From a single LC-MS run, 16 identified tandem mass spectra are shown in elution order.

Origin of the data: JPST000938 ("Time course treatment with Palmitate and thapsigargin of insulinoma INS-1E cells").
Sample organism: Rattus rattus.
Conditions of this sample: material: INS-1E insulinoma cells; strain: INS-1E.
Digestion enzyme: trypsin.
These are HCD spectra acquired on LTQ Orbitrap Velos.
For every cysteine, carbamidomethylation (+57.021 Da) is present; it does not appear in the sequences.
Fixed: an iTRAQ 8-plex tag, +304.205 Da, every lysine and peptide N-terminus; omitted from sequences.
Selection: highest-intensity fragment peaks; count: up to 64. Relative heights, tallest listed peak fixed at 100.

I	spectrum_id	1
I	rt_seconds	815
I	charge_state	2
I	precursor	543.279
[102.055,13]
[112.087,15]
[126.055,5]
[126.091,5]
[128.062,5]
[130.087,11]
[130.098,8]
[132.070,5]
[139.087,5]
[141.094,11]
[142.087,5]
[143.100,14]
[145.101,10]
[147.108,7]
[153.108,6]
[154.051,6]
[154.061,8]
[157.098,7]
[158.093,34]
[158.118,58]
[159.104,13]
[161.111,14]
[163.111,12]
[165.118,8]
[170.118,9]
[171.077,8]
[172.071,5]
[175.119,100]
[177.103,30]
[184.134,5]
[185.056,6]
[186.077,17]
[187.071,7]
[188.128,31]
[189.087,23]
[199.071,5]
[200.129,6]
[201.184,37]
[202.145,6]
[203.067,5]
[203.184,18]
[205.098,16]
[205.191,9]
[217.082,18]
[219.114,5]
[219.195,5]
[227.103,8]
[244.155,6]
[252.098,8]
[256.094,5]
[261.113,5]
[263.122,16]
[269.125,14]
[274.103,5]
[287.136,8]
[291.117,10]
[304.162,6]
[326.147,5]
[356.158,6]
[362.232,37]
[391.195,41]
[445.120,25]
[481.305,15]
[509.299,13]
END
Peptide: GFADSER - confident
Modifications: only the fixed ones; Matched intensity: 33%; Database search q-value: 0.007
Interpreted peaks: {"imm E": 102.06, "imm R-NH3": 112.09, "y1-NH3": 158.09, "y1": 175.12, "internal ADS-H2O": 256.09, "internal ADS": 274.10, "y2-NH3": 287.14, "y2": 304.16, "b1": 362.23, "y3": 391.20, "a2": 481.31, "b2": 509.30}

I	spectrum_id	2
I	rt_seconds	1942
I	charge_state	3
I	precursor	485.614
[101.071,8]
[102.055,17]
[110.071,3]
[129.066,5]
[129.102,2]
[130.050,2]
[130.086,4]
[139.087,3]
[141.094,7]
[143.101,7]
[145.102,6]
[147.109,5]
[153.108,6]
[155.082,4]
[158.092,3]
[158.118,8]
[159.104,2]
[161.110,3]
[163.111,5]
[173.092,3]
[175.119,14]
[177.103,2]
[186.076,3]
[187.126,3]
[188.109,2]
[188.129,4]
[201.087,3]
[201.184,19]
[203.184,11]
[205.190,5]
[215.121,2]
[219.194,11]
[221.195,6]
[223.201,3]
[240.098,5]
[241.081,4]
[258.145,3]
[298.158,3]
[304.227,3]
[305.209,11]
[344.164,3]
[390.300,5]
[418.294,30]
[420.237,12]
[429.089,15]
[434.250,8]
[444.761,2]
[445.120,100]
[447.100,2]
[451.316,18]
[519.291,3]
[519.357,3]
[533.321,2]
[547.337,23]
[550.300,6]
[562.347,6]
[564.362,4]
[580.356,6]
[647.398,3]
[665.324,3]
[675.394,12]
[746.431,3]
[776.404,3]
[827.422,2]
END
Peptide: LEQAEEK - confident
Modifications: only the fixed ones; Matched intensity: 29%; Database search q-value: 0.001
Interpreted peaks: {"imm Q": 101.07, "imm E": 102.06, "tag ion": 305.21, "a1": 390.30, "b1": 418.29, "y1": 451.32, "b2": 547.34, "y2-H2O": 562.35, "y2": 580.36, "a3": 647.40, "b3": 675.39, "b4": 746.43}

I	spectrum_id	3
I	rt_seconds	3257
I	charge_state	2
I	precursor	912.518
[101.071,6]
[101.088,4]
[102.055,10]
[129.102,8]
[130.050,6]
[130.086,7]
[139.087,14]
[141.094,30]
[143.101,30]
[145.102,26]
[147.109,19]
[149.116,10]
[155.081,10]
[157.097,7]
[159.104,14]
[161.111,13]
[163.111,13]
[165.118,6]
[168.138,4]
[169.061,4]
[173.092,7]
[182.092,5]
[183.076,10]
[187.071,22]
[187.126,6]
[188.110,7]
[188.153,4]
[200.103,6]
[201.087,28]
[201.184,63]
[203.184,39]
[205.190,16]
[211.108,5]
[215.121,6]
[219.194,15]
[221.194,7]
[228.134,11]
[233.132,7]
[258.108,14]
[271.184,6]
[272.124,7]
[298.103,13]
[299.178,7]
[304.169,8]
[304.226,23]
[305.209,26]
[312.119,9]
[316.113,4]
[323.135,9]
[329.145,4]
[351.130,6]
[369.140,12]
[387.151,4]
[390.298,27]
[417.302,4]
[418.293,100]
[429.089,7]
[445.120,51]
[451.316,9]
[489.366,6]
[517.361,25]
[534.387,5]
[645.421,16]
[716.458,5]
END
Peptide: IVQAEGEAEAAK - fairly confident
Modifications: only the fixed ones; Matched intensity: 30%; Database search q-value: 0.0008
Interpreted peaks: {"imm Q": 101.07, "imm E": 102.06, "internal AEG": 258.11, "internal AEA": 272.12, "internal EGE-H2O": 298.10, "tag ion": 305.21, "internal EGE": 316.11, "internal QAE": 329.15, "internal AEGE": 387.15, "a1": 390.30, "b1": 418.29, "y1": 451.32, "a2": 489.37, "b2": 517.36, "b3": 645.42, "b4": 716.46}

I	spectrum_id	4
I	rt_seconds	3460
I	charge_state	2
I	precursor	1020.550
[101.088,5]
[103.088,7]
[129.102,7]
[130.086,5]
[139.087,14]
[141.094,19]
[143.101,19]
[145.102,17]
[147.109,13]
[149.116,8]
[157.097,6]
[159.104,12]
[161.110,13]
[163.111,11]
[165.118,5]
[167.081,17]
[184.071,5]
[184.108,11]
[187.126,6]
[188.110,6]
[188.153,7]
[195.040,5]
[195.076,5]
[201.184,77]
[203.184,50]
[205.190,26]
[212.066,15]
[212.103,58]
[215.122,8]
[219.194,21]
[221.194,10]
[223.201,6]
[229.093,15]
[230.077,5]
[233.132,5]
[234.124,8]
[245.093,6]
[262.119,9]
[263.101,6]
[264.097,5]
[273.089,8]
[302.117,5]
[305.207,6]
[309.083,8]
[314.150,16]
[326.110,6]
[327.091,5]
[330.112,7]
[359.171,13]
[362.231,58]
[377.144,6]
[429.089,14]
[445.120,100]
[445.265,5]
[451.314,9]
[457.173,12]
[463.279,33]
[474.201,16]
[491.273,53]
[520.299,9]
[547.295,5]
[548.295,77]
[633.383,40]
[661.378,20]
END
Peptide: GEGLPNFDNNNIK - fairly confident
Modifications: only the fixed ones; Matched intensity: 31%; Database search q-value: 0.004
Interpreted peaks: {"tag ion": 305.21, "internal PNF": 359.17, "b1": 362.23, "internal NFD": 377.14, "y1": 451.31, "a2": 463.28, "internal PNFD": 474.20, "b2": 491.27, "a3": 520.30, "b3": 548.30, "a4": 633.38, "b4": 661.38}

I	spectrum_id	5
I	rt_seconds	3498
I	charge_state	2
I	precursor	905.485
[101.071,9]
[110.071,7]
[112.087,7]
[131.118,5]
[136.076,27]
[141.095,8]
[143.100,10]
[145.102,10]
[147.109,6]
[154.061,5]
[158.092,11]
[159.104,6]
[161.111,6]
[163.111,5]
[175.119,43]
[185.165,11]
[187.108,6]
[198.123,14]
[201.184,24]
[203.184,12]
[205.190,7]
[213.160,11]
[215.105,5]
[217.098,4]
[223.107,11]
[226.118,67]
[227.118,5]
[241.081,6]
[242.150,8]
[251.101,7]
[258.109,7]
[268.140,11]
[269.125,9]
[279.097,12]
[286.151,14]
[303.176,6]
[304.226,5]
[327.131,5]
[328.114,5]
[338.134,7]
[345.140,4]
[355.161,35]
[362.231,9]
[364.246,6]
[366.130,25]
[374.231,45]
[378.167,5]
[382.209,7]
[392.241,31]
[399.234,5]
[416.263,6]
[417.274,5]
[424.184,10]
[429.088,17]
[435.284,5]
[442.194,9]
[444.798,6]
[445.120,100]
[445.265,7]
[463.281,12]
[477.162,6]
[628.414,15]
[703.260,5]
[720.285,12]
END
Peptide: SAPQESYDVILQR - confident
Modifications: only the fixed ones; Matched intensity: 36%; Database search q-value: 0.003
Interpreted peaks: {"imm Q": 101.07, "imm R-NH3": 112.09, "imm Y": 136.08, "y1-NH3": 158.09, "y1": 175.12, "y2-NH3": 286.15, "y2": 303.18, "internal QES-H2O": 327.13, "internal QES": 345.14, "internal PQE": 355.16, "a1": 364.25, "internal SYD": 366.13, "internal YDV": 378.17, "b1": 392.24, "y3-NH3": 399.23, "y3": 416.26, "a2": 435.28, "internal PQES": 442.19, "b2-H2O": 445.27, "b2": 463.28, "y5": 628.41, "internal PQESYD": 720.29}

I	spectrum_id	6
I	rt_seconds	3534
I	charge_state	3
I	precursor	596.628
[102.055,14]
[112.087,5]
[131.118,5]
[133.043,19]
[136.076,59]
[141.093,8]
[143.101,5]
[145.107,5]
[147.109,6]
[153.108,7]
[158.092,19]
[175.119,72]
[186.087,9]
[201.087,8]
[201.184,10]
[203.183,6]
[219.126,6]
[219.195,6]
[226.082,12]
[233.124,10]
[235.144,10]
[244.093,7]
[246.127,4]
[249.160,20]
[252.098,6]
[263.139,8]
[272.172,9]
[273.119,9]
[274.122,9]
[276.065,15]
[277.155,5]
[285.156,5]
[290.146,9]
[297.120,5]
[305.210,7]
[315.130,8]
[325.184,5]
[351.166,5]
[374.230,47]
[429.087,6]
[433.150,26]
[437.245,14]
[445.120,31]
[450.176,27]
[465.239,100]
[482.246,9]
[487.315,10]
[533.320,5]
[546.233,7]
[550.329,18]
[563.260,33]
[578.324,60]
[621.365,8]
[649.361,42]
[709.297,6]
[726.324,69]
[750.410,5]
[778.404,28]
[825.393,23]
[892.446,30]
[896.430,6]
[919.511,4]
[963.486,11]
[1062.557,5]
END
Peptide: CLAENAVYLCDR - confident
Modifications: only the fixed ones; Matched intensity: 80%; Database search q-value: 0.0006
Interpreted peaks: {"imm E": 102.06, "imm R-NH3": 112.09, "imm C(cam)": 133.04, "imm Y": 136.08, "y1-NH3": 158.09, "y1": 175.12, "internal NA": 186.09, "internal AE": 201.09, "internal EN-H2O": 226.08, "internal VY-CO": 235.14, "internal EN": 244.09, "internal LC-CO": 246.13, "internal YL-CO": 249.16, "internal VY": 263.14, "y2-NH3": 273.12, "internal LC": 274.12, "internal CD": 276.07, "internal YL": 277.16, "internal NAV": 285.16, "y2": 290.15, "internal AEN-H2O": 297.12, "tag ion": 305.21, "internal AEN": 315.13, "y3-NH3": 433.15, "a1": 437.25, "y3": 450.18, "b1": 465.24, "y4-NH3": 546.23, "a2": 550.33, "y4": 563.26, "b2": 578.32, "a3": 621.37, "b3": 649.36, "y5-NH3": 709.30, "y5": 726.32, "a4": 750.41, "b4": 778.40, "y6": 825.39, "b5": 892.45, "y7": 896.43, "b6": 963.49, "b7": 1062.56}

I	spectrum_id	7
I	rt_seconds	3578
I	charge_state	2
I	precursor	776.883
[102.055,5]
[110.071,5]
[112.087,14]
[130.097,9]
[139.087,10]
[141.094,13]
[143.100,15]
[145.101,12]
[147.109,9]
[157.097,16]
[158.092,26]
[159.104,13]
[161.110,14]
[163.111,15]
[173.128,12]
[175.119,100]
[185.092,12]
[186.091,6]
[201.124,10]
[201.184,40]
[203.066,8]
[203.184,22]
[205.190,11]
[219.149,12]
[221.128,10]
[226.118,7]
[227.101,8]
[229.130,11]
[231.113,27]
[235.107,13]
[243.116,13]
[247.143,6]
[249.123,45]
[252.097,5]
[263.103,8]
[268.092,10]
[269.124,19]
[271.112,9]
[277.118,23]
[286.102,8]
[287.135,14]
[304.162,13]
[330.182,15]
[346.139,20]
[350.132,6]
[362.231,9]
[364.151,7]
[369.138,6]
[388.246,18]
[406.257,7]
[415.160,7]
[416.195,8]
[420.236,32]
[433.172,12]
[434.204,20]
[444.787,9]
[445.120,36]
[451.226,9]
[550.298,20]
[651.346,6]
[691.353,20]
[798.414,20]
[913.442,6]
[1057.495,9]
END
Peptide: TM(+15.99)SDFTVFER - confident
Modifications: oxidation on M2; Matched intensity: 33%; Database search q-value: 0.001
Interpreted peaks: {"imm E": 102.06, "imm R-NH3": 112.09, "y1-NH3": 158.09, "y1": 175.12, "y2-NH3": 287.14, "y2": 304.16, "internal DFT-H2O": 346.14, "internal SDF": 350.13, "internal DFT": 364.15, "b1": 406.26, "y3-NH3": 434.20, "y3": 451.23, "y4": 550.30, "y5": 651.35, "b4-CH4SO": 691.35, "y6": 798.41, "y7": 913.44}

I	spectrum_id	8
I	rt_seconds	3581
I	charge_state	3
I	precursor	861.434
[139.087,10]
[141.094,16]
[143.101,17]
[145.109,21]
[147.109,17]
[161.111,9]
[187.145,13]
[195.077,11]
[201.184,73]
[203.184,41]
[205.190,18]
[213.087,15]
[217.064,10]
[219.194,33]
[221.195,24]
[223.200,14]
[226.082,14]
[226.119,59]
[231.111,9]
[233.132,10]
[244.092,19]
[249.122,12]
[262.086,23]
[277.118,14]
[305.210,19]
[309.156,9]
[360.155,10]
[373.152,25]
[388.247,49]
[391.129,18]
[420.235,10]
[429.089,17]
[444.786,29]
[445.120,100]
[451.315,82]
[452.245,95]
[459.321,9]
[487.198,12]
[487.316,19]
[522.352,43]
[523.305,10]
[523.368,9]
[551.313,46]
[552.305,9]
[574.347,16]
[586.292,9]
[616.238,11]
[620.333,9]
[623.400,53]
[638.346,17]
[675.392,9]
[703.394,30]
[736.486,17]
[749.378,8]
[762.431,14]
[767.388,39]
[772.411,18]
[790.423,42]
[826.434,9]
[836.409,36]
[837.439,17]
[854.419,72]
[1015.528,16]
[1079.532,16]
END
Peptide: M(+15.99)VSESPQM(+15.99)NEFETLTAK - confident
Modifications: oxidation on M1 and oxidation on M8; Matched intensity: 47%; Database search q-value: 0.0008
Interpreted peaks: {"tag ion": 305.21, "internal PQM(+15.99)": 373.15, "internal M(+15.99)NE": 391.13, "y1": 451.32, "b1": 452.25, "internal PQM(+15.99)N": 487.20, "b2-CH4SO": 487.32, "y2": 522.35, "b2": 551.31, "b3-CH4SO": 574.35, "internal PQM(+15.99)NE": 616.24, "b3-H2O": 620.33, "y3": 623.40, "b3": 638.35, "b4-CH4SO": 703.39, "y4": 736.49, "b4-H2O": 749.38, "b4": 767.39, "b5-CH4SO": 790.42, "a5": 826.43, "b5-H2O": 836.41, "b5": 854.42, "b7-CH4SO": 1015.53, "b7": 1079.53}

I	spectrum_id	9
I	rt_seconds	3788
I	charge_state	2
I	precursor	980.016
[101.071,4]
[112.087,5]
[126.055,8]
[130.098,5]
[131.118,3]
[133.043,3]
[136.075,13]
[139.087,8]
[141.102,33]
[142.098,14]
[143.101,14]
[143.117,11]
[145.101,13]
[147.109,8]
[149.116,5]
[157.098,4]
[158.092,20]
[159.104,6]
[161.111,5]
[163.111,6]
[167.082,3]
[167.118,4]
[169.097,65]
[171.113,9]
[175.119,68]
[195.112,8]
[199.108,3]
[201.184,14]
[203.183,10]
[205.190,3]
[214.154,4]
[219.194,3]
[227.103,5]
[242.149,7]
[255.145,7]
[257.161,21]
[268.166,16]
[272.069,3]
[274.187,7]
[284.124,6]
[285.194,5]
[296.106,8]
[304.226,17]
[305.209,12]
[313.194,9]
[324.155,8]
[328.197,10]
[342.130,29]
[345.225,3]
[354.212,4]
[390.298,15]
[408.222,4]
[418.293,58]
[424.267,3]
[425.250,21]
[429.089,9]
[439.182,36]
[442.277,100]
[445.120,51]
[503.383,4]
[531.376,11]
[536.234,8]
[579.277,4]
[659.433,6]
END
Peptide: LLQCYPPPEDPAVR - confident
Modifications: only the fixed ones; Matched intensity: 72%; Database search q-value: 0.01
Interpreted peaks: {"imm Q": 101.07, "imm R-NH3": 112.09, "imm C(cam)": 133.04, "imm Y": 136.08, "internal PA-CO": 141.10, "internal AV-CO": 143.12, "y1-NH3": 158.09, "internal PP-CO": 167.12, "internal PA": 169.10, "internal AV": 171.11, "y1": 175.12, "internal PP": 195.11, "internal PE-CO": 199.11, "internal LQ-CO": 214.15, "internal PE": 227.10, "internal LQ": 242.15, "y2-NH3": 257.16, "internal PAV": 268.17, "y2": 274.19, "internal DPA": 284.12, "tag ion": 305.21, "internal PPE": 324.16, "y3-NH3": 328.20, "internal PED": 342.13, "y3": 345.23, "a1": 390.30, "b1": 418.29, "y4-H2O": 424.27, "y4-NH3": 425.25, "internal PPED": 439.18, "y4": 442.28, "a2": 503.38, "b2": 531.38, "internal PPPED": 536.23, "b3": 659.43}

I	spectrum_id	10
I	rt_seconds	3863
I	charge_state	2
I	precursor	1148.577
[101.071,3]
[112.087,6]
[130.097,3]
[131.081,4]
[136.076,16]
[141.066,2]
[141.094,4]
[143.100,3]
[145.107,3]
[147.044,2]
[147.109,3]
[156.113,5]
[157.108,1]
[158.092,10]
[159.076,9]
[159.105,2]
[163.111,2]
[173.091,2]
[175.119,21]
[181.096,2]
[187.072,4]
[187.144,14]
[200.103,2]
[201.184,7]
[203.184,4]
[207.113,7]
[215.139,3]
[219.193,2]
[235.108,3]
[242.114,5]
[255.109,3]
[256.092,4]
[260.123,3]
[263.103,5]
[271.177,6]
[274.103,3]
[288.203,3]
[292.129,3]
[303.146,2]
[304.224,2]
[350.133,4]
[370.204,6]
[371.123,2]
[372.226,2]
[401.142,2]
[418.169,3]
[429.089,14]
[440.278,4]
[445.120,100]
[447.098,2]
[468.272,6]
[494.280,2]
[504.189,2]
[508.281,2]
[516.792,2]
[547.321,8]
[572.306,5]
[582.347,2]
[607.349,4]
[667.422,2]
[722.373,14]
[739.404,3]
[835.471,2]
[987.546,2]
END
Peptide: YRDLYQASFDADSATLR - fairly confident
Modifications: only the fixed ones; Matched intensity: 33%; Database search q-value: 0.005
Interpreted peaks: {"imm Q": 101.07, "imm R-NH3": 112.09, "imm Y": 136.08, "y1-H2O": 157.11, "y1-NH3": 158.09, "y1": 175.12, "internal SAT-H2O": 242.11, "internal ADS-H2O": 256.09, "internal SAT": 260.12, "y2-NH3": 271.18, "internal ADS": 274.10, "y2": 288.20, "internal SFD": 350.13, "y3-NH3": 372.23, "a1": 440.28, "b1": 468.27, "y5": 547.32, "b2-NH3": 607.35, "b3-NH3": 722.37, "b3": 739.40}

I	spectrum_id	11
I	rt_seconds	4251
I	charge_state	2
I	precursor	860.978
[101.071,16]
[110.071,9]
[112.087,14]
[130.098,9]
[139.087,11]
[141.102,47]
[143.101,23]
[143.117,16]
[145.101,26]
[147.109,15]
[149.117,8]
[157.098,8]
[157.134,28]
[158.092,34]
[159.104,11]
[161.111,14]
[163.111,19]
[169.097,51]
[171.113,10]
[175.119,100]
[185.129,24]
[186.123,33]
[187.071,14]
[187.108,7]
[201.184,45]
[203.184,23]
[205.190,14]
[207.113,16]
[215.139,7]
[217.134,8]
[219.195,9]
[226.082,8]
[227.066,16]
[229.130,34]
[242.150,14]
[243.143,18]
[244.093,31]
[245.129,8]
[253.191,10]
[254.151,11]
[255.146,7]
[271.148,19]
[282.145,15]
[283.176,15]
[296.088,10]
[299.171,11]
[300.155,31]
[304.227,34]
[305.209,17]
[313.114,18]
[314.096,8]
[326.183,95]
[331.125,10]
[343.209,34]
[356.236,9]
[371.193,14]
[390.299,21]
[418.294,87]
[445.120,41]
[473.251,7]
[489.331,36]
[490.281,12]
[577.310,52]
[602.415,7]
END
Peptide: LAIEGLQDSFPAR - confident
Modifications: only the fixed ones; Matched intensity: 46%; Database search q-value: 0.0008
Interpreted peaks: {"imm Q": 101.07, "imm R-NH3": 112.09, "y1-NH3": 158.09, "y1": 175.12, "y2-NH3": 229.13, "internal IEG-H2O": 282.15, "internal GLQ": 299.17, "internal IEG": 300.16, "tag ion": 305.21, "internal QDS-H2O": 313.11, "y3-NH3": 326.18, "internal QDS": 331.13, "y3": 343.21, "internal AIEG": 371.19, "a1": 390.30, "b1": 418.29, "y4-NH3": 473.25, "b2": 489.33, "y4": 490.28, "y5": 577.31, "b3": 602.42}

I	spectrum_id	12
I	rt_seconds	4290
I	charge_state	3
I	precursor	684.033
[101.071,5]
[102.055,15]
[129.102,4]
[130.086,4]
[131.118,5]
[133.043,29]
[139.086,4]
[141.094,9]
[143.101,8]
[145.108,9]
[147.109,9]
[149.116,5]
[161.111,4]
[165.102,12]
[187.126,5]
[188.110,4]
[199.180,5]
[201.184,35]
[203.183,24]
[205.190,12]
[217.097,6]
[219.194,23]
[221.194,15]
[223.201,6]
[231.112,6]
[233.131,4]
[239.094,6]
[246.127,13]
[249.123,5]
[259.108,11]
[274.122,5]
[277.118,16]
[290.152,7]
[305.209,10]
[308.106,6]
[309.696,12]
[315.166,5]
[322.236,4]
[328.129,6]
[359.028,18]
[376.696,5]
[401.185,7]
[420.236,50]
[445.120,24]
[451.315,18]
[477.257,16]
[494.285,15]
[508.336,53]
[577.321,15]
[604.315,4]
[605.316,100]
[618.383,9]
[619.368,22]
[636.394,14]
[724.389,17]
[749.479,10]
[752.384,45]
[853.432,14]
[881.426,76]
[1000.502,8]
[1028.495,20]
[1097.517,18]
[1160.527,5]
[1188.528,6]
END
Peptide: DGQFEFCLLQGK - confident
Modifications: only the fixed ones; Matched intensity: 64%; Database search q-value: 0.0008
Interpreted peaks: {"imm Q": 101.07, "imm E": 102.06, "imm C(cam)": 133.04, "internal CL-CO": 246.13, "internal FE-CO": 249.12, "internal FE-H2O": 259.11, "internal CL": 274.12, "internal FE": 277.12, "tag ion": 305.21, "internal FC": 308.11, "b1": 420.24, "y1": 451.32, "b2": 477.26, "y2": 508.34, "a3": 577.32, "b3": 605.32, "y3-H2O": 618.38, "y3-NH3": 619.37, "y3": 636.39, "a4": 724.39, "y4": 749.48, "b4": 752.38, "a5": 853.43, "b5": 881.43, "a6": 1000.50, "b6": 1028.50, "a7": 1160.53, "b7": 1188.53}

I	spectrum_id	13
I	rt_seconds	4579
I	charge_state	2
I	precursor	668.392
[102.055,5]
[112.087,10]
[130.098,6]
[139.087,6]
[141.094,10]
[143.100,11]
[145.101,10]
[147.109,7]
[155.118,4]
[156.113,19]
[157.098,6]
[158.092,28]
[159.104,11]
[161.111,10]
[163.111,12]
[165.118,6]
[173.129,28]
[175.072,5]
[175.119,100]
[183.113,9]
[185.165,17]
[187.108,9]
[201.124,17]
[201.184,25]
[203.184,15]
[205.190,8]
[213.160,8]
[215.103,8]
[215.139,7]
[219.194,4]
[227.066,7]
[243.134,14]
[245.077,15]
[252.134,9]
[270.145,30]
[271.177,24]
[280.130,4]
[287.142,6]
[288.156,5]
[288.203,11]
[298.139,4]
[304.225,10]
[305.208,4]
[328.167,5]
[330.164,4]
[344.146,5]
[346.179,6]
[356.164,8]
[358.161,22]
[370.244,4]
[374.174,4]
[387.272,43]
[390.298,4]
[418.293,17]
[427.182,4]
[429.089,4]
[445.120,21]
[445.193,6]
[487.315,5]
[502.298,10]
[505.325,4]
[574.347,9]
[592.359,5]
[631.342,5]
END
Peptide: LSSLEDVLR - confident
Modifications: only the fixed ones; Matched intensity: 48%; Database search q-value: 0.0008
Interpreted peaks: {"imm E": 102.06, "imm R-NH3": 112.09, "y1-NH3": 158.09, "y1": 175.12, "internal SSL-H2O": 270.15, "y2-NH3": 271.18, "internal SSL": 288.16, "y2": 288.20, "tag ion": 305.21, "internal SLE": 330.16, "internal EDV": 344.15, "internal LED": 358.16, "y3-NH3": 370.24, "y3": 387.27, "a1": 390.30, "b1": 418.29, "internal SLED": 445.19, "b2-H2O": 487.32, "y4": 502.30, "b2": 505.33, "b3-H2O": 574.35, "b3": 592.36, "y5": 631.34}

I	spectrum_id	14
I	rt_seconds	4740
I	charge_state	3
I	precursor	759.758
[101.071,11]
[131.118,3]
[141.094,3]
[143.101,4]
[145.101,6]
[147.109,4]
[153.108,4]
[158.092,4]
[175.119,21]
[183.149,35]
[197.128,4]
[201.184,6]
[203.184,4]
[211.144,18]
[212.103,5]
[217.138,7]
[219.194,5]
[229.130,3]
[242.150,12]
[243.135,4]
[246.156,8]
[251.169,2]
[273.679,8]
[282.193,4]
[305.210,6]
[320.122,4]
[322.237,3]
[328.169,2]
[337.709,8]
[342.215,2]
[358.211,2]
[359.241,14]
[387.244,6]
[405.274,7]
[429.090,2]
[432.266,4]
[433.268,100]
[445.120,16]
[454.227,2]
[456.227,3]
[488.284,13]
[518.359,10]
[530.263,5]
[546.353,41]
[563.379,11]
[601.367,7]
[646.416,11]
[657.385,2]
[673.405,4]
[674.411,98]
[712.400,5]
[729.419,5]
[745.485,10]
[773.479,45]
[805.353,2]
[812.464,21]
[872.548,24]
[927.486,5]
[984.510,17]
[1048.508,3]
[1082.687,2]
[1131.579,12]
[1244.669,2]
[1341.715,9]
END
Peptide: QLQVVPLFGDM(+15.99)QIELAR - confident
Modifications: oxidation on M11; Matched intensity: 82%; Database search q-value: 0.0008
Interpreted peaks: {"imm Q": 101.07, "y1-NH3": 158.09, "y1": 175.12, "internal PL-CO": 183.15, "internal VP": 197.13, "internal PL": 211.14, "y2-NH3": 229.13, "internal LQ": 242.15, "internal IE": 243.14, "y2": 246.16, "tag ion": 305.21, "internal FGD": 320.12, "y3-NH3": 342.22, "internal PLF": 358.21, "y3": 359.24, "a1": 405.27, "b1": 433.27, "y4": 488.28, "a2": 518.36, "internal PLFGD": 530.26, "b2": 546.35, "y5": 601.37, "a3": 646.42, "b3-NH3": 657.39, "b3": 674.41, "y6-NH3": 712.40, "y6": 729.42, "a4": 745.49, "b4": 773.48, "y7-CH4SO": 812.46, "b5": 872.55, "y8-CH4SO": 927.49, "y9-CH4SO": 984.51, "y9": 1048.51, "b7": 1082.69, "y10-CH4SO": 1131.58, "y11-CH4SO": 1244.67, "y12-CH4SO": 1341.72}

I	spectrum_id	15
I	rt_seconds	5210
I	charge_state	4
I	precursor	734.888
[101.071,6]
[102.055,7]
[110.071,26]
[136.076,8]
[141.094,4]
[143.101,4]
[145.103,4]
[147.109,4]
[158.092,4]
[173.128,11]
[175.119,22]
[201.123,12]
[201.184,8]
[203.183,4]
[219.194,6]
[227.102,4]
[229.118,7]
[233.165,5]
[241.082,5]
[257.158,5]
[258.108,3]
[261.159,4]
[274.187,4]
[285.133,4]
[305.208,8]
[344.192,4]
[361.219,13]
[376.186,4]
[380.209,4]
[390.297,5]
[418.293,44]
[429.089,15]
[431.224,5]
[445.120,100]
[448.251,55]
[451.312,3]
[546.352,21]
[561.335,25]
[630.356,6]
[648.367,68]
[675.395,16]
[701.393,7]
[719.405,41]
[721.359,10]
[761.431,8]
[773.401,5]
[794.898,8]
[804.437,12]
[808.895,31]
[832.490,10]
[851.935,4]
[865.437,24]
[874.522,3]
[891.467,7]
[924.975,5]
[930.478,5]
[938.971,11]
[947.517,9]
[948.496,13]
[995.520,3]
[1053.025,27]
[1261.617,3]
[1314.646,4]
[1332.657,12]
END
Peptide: IQEESGPESAHFLFLDLASLSSVR - confident
Modifications: only the fixed ones; Matched intensity: 74%; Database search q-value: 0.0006
Interpreted peaks: {"imm Q": 101.07, "imm E": 102.06, "imm H": 110.07, "y1-NH3": 158.09, "internal SL-CO": 173.13, "y1": 175.12, "internal SL": 201.12, "internal PE": 227.10, "internal LD": 229.12, "internal FL-CO": 233.17, "y2-NH3": 257.16, "internal QE": 258.11, "internal FL": 261.16, "y2": 274.19, "internal HF": 285.13, "tag ion": 305.21, "y3-NH3": 344.19, "y3": 361.22, "internal FLD": 376.19, "a1": 390.30, "b1": 418.29, "y4-NH3": 431.22, "y4": 448.25, "b2": 546.35, "y5": 561.34, "y6-H2O": 630.36, "y6": 648.37, "b3": 675.40, "y7-H2O": 701.39, "y7": 719.41, "b4": 804.44, "b12++": 808.90, "y8": 832.49, "b13++": 865.44, "b5": 891.47, "b6-H2O": 930.48, "b14++": 938.97, "y9": 947.52, "b6": 948.50, "b15++": 995.52, "b16++": 1053.03, "b9": 1261.62, "b10-H2O": 1314.65, "b10": 1332.66}

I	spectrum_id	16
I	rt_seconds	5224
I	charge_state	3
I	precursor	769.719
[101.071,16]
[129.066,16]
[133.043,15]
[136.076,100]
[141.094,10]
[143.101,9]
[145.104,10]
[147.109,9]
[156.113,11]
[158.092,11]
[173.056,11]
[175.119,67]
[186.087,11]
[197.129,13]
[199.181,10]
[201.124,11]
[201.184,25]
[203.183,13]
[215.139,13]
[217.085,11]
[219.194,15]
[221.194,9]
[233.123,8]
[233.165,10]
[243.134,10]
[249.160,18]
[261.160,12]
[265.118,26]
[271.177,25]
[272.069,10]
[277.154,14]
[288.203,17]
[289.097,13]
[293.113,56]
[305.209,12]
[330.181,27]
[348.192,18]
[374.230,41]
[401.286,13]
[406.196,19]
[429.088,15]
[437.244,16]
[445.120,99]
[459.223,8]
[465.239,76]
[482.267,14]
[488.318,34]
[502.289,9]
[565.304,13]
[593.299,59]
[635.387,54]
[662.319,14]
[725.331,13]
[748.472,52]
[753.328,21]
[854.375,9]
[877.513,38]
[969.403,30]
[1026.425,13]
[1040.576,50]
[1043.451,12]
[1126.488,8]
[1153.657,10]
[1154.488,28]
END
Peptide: CQCTDGQIYEIFSLIR - confident
Modifications: only the fixed ones; Matched intensity: 74%; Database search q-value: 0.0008
Interpreted peaks: {"imm Q": 101.07, "imm C(cam)": 133.04, "imm Y": 136.08, "y1-NH3": 158.09, "internal DG": 173.06, "y1": 175.12, "internal GQ": 186.09, "internal SL": 201.12, "internal EI-CO": 215.14, "internal TD": 217.09, "internal IF-CO": 233.17, "internal EI": 243.13, "internal IY-CO": 249.16, "internal IF": 261.16, "internal YE-CO": 265.12, "y2-NH3": 271.18, "internal IY": 277.15, "y2": 288.20, "internal QC": 289.10, "internal YE": 293.11, "tag ion": 305.21, "internal IFS-H2O": 330.18, "internal IFS": 348.19, "y3": 401.29, "internal IYE": 406.20, "a1": 437.24, "b1": 465.24, "y4": 488.32, "a2": 565.30, "b2": 593.30, "y5": 635.39, "a3": 725.33, "y6": 748.47, "b3": 753.33, "b4": 854.38, "y7": 877.51, "b5": 969.40, "b6": 1026.43, "y8": 1040.58, "a7": 1126.49, "y9": 1153.66, "b7": 1154.49}